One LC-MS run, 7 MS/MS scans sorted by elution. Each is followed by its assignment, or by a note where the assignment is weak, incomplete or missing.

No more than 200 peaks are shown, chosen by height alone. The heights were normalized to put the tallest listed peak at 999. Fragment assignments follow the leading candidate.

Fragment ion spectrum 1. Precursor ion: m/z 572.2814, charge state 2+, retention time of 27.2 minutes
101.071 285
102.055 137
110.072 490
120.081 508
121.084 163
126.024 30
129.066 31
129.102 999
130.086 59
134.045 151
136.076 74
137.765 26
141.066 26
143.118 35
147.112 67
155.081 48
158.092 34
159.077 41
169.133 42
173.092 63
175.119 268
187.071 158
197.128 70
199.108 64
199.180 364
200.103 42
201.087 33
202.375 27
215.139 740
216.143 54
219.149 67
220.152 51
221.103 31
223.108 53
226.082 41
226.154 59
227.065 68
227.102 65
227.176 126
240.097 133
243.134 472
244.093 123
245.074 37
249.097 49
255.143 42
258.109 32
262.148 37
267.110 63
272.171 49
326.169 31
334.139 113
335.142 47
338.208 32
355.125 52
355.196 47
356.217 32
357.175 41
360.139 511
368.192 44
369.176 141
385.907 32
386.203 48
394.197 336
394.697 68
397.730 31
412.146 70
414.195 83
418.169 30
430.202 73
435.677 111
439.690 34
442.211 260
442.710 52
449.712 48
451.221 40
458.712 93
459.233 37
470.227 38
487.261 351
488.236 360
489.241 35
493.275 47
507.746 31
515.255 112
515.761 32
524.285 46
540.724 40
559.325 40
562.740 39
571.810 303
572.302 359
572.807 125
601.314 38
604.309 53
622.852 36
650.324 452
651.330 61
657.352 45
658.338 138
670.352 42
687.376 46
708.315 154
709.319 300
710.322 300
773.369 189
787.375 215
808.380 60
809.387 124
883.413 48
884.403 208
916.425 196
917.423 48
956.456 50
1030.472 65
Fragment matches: [(134.045, "y1"), (360.139, "y3"), (488.236, "y4"), (601.314, "y5"), (658.338, "y6"), (773.369, "y7"), (451.221, "y8++"), (1030.472, "y9"), (243.134, "b2"), (245.074, "y2-H2O"), (470.227, "y4-H2O"), (883.413, "y8-H2O"), (884.403, "y8-NH3"), (442.211, "y8-H2O++"), (215.139, "a2"), (355.196, "internal-KPE"), (414.195, "internal-QDGI"), (101.071, "immonium Q"), (102.055, "immonium E"), (216.143, "a2 iso1"), (442.710, "y8-H2O++ iso1"), (489.241, "y4 iso1")]
Rank 1: IEQDGIKPED, 0.99

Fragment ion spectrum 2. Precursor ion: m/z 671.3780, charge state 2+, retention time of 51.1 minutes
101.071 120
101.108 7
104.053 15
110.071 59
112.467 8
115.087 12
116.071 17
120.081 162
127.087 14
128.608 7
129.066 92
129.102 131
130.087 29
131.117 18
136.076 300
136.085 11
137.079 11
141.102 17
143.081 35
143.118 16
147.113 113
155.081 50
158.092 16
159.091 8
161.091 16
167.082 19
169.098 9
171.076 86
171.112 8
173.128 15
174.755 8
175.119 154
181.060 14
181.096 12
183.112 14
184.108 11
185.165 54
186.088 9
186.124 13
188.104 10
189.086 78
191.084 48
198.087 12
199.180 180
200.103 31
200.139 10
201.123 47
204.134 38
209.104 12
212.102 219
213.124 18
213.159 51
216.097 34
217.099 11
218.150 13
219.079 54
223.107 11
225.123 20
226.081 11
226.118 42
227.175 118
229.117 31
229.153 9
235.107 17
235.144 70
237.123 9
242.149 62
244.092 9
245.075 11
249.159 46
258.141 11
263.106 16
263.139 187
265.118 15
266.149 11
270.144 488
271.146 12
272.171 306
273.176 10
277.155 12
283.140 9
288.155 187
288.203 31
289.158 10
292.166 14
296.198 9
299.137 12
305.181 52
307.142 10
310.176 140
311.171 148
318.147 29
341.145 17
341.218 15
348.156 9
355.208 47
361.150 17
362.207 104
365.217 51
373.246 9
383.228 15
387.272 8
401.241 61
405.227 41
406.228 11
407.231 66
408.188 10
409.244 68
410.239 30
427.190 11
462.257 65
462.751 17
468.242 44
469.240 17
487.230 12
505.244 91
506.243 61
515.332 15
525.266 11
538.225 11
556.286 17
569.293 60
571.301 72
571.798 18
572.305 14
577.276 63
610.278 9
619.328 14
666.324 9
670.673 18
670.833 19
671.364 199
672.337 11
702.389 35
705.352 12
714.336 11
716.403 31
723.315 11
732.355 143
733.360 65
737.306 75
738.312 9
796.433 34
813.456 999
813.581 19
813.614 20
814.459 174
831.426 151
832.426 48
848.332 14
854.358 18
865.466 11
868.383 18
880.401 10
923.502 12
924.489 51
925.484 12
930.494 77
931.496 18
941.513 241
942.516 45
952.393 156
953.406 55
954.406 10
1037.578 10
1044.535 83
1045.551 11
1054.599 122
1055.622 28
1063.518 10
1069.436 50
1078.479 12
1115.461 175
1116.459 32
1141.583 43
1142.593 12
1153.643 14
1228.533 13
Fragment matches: [(175.119, "y1"), (288.203, "y2"), (387.272, "y3"), (515.332, "y4"), (716.403, "y6"), (813.456, "y7"), (407.231, "y7++"), (941.513, "y8"), (1054.599, "y9"), (189.086, "b2"), (288.155, "b3"), (401.241, "b4"), (158.092, "y1-NH3"), (796.433, "y7-NH3"), (923.502, "y8-H2O"), (924.489, "y8-NH3"), (462.257, "y8-H2O++"), (462.751, "y8-NH3++"), (1037.578, "y9-NH3"), (171.076, "b2-H2O"), (270.144, "b3-H2O"), (383.228, "b4-H2O"), (161.091, "a2"), (373.246, "a4"), (299.137, "internal-PSN"), (341.218, "internal-VLQ"), (427.190, "internal-QPSN"), (101.071, "immonium Q"), (271.146, "b3-H2O iso1"), (289.158, "b3 iso1"), (814.459, "y7 iso1"), (925.484, "y8-NH3 iso1"), (942.516, "y8 iso1")]
Rank 1: STVLQPSNQVLR, 0.99

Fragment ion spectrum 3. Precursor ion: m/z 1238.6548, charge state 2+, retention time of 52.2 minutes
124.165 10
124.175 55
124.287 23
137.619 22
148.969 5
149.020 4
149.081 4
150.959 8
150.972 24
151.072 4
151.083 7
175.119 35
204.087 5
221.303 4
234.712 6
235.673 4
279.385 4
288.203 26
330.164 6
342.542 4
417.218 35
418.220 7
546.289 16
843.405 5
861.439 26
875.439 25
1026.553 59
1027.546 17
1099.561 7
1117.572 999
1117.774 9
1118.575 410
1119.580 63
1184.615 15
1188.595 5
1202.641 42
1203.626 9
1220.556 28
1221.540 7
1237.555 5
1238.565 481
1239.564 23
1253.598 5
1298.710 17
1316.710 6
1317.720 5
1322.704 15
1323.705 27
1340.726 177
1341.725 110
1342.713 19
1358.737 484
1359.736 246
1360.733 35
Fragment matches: no ion series assigned
Rank 1: not identified

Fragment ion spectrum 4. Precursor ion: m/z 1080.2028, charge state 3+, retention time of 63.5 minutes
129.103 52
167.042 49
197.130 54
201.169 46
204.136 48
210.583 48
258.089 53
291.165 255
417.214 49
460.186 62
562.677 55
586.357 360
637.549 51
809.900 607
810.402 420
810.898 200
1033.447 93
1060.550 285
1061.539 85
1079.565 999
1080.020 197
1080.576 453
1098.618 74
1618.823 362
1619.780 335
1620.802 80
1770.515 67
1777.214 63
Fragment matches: no ion series assigned
Rank 1: none found

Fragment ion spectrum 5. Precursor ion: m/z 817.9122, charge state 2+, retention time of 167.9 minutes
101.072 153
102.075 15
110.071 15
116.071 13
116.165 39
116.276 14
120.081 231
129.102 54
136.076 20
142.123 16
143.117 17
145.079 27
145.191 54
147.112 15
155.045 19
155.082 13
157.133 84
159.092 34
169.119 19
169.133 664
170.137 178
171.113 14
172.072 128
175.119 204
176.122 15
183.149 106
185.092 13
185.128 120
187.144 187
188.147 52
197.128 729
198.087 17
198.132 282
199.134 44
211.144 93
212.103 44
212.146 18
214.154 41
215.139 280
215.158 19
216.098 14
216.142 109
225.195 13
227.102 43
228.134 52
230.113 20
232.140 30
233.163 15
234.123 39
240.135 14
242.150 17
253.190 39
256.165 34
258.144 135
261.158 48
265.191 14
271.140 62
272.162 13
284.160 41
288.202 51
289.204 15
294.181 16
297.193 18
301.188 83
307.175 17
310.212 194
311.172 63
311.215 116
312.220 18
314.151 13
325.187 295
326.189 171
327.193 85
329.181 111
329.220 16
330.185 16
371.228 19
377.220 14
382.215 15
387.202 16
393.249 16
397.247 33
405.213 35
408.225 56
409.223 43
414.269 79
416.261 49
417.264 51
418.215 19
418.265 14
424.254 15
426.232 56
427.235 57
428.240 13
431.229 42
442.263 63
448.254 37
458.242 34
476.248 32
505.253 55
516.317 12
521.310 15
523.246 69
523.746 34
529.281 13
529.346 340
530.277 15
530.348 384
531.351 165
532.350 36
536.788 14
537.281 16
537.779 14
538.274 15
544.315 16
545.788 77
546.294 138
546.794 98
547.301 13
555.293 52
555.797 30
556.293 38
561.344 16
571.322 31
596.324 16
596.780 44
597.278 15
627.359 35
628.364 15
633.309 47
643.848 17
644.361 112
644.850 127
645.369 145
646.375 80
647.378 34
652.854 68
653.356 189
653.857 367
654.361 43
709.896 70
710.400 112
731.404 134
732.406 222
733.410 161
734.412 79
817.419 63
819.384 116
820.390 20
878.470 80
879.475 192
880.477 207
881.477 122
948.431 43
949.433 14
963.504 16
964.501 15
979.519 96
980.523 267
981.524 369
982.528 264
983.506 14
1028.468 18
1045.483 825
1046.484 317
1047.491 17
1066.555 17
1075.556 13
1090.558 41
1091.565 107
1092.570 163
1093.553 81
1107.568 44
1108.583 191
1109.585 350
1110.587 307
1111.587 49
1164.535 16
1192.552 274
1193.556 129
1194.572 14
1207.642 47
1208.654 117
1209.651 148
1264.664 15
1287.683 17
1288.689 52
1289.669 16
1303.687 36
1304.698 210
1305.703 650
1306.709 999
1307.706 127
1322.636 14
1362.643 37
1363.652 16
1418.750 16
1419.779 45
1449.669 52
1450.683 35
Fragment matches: [(175.119, "y1"), (232.140, "y2"), (418.215, "y3"), (505.253, "y4"), (633.309, "y5"), (948.431, "y7"), (1045.483, "y8"), (523.246, "y8++"), (1192.552, "y9"), (596.780, "y9++"), (185.128, "b2"), (272.162, "b3"), (329.181, "b4"), (442.263, "b5"), (311.172, "b4-H2O"), (424.254, "b5-H2O"), (571.322, "b6-H2O"), (983.506, "b9-H2O"), (157.133, "a2"), (301.188, "a4"), (414.269, "a5"), (101.072, "immonium Q"), (120.081, "immonium F"), (159.092, "immonium W"), (102.075, "immonium Q iso1"), (176.122, "y1 iso1"), (330.185, "b4 iso1"), (523.746, "y8++ iso1"), (597.278, "y9++ iso1"), (949.433, "y7 iso1"), (1046.484, "y8 iso1"), (1047.491, "y8 iso2"), (1193.556, "y9 iso1")]
Rank 1: LASGLFPEWQSWGR picked at isotope +1, 0.99

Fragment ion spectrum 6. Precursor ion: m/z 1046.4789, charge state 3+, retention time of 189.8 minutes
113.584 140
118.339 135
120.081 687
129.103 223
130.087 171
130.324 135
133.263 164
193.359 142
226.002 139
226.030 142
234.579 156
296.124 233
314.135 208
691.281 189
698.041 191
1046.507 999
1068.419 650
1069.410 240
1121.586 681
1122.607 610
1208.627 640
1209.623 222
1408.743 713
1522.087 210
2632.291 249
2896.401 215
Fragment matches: [(1121.586, "y9"), (1208.627, "y10"), (1408.743, "y12"), (1068.419, "b10"), (691.281, "b13++"), (129.103, "y1-H2O"), (130.087, "y1-NH3"), (296.124, "internal-PES-H2O"), (314.135, "internal-PES"), (120.081, "immonium F"), (1209.623, "y10 iso1")]
Rank 1: GTDHPC(+57.02)TANNPESC(+57.02)SVSLSPQDFINLFK picked at isotope +2, 0.60

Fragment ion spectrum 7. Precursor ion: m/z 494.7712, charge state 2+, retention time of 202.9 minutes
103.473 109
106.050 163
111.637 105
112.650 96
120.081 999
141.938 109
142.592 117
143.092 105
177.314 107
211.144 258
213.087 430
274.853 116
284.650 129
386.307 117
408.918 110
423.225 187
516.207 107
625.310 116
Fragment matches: no ion series assigned
Rank 1: no confident match

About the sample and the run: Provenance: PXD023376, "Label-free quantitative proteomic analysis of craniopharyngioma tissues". The sample was sourced from Homo sapiens. Label-free proteomic comparison of the two craniopharyngioma subtypes, adamantinomatous (ACP) and papillary (PCP), using frozen tumor tissue. Six ACP and six PCP tumors were each analysed by single-run LC-MS/MS to find subtype-associated protein changes. The sample: material: tumor tissue; clinical group: adamantinomatous craniopharyngioma. Protease: trypsin. Acquired on Q Exactive Plus with HCD.